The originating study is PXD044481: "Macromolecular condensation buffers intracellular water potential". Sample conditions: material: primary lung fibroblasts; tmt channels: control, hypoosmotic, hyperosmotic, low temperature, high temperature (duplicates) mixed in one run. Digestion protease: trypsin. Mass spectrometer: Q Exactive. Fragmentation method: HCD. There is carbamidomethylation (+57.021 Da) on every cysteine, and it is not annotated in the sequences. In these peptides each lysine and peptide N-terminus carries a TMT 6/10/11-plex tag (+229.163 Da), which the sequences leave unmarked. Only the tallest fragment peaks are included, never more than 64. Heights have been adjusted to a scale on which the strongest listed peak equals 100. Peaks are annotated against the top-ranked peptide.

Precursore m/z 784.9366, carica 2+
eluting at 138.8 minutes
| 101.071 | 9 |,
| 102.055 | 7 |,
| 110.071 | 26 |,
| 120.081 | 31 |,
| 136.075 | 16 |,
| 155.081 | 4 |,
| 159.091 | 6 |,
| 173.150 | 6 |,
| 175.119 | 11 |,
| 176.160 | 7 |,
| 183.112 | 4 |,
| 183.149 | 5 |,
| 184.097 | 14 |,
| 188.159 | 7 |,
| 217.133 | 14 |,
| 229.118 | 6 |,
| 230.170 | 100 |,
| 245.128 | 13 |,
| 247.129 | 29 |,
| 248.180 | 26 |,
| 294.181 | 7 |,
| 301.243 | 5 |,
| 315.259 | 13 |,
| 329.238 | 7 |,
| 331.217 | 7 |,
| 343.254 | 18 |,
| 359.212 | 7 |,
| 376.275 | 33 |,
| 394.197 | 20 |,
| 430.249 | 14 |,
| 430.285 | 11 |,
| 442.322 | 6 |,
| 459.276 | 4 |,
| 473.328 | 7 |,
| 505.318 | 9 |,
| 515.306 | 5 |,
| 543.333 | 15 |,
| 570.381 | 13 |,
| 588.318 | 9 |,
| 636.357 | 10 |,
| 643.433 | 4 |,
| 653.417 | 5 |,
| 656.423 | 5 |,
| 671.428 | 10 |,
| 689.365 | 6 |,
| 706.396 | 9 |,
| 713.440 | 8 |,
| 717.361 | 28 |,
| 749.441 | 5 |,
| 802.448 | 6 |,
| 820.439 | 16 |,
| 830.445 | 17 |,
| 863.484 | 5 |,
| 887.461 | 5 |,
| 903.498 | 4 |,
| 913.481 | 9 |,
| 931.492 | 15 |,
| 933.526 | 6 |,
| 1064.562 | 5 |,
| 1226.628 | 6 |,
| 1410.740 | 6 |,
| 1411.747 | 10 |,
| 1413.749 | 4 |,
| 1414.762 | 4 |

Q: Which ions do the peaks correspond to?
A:
102.06 imm. E
120.08 imm. F
230.17 intact tag
315.26 a1
343.25 b1
376.28 y1
430.29 b2
505.32 y2
636.36 y3
706.40 b4
749.44 y4
820.44 b5
863.48 y5
933.53 b6
1064.56 b7
1226.63 y8

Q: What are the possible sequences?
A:
1. LSFENIMEK (0.90)

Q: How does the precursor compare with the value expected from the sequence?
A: m/z calculated: 784.9416. Resulting error: -6.3 ppm.